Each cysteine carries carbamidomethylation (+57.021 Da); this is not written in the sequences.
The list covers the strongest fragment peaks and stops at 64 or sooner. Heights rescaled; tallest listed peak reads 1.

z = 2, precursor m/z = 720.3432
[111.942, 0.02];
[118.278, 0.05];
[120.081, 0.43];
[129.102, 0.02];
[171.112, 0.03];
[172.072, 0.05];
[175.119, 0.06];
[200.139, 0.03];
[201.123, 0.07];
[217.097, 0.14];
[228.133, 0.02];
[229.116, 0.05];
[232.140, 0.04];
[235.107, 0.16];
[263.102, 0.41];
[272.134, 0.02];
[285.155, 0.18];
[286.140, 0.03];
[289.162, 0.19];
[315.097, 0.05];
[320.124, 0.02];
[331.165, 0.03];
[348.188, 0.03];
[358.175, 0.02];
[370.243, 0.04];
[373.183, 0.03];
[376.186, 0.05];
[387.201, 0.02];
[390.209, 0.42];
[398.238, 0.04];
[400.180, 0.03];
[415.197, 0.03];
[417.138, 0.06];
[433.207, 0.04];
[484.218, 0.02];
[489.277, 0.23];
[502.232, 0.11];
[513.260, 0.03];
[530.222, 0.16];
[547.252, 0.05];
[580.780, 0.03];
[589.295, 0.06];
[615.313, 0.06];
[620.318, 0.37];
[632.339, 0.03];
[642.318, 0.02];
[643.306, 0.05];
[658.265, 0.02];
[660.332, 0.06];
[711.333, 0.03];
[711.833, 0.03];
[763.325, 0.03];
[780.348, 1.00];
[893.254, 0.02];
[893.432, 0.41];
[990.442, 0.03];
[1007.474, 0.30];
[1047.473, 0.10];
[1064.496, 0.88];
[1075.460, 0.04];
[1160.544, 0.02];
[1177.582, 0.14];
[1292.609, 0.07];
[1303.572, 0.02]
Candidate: FDIGNLCMVTGGR
ID confidence: 99%
Also possible: none close
Modifications: only the fixed ones; Molecular formula: C60H98N18O19S2; Theoretical neutral mass: 1438.6697 Da; Precursor error: +1.5 ppm; Intensity explained: 90%; Bond coverage: 12 of 12; From protein: 40S ribosomal protein S4 (AXG93_2167s1280, A0A176W437); Observed mass: 1438.672 Da; Residues whose order the peaks leave open: none
Peak assignments: [(780.35, "y7+"), (1064.50, "y10+"), (120.08, "imm(F)"), (390.21, "y4+"), (893.43, "y8+"), (263.10, "b2+"), (620.32, "y6+"), (1007.47, "y9+"), (489.28, "y5+"), (289.16, "y3+"), (285.16, "IGN internal"), (530.22, "b5-NH3+"), (235.11, "a2+"), (1177.58, "y11+"), (1047.47, "y10-NH3+"), (1292.61, "y12+"), (201.12, "VT internal"), (660.33, "b6+"), (589.30, "y11++"), (175.12, "y1+"), (643.31, "b6-NH3+"), (376.19, "b3+"), (229.12, "DI internal"), (172.07, "GN internal"), (547.25, "b5+"), (398.24, "IGNL internal"), (232.14, "y2+"), (433.21, "b4+"), (286.14, "DIG internal"), (200.14, "NL-CO internal"), (711.83, "precursor-NH3++"), (632.34, "a6+"), (580.78, "y11-NH3++"), (990.44, "y9-NH3+"), (711.33, "precursor-H2O++"), (415.20, "b4-H2O+"), (763.33, "y7-NH3+"), (400.18, "DIGN internal"), (373.18, "y4-NH3+"), (348.19, "a3+"), (171.11, "IG internal"), (1160.54, "y11-NH3+"), (228.13, "NL internal"), (272.13, "y3-NH3+"), (358.18, "b3-H2O+"), (642.32, "b6-H2O+")]

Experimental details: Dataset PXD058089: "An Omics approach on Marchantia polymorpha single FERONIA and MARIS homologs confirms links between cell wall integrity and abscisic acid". Species sampled: Marchantia polymorpha. Recorded for this sample: run type: fraction series; material: thallus with rhizoids; pooled conditions: Tak-1, Tak-2, Mpfer-1, Mpmri-1; extract: strong cation exchange fractionation; fraction: SCX fraction 8. Enzymatic digestion was performed using trypsin. Tandem mass spectra were obtained on Q Exactive Plus by means of HCD fragmentation.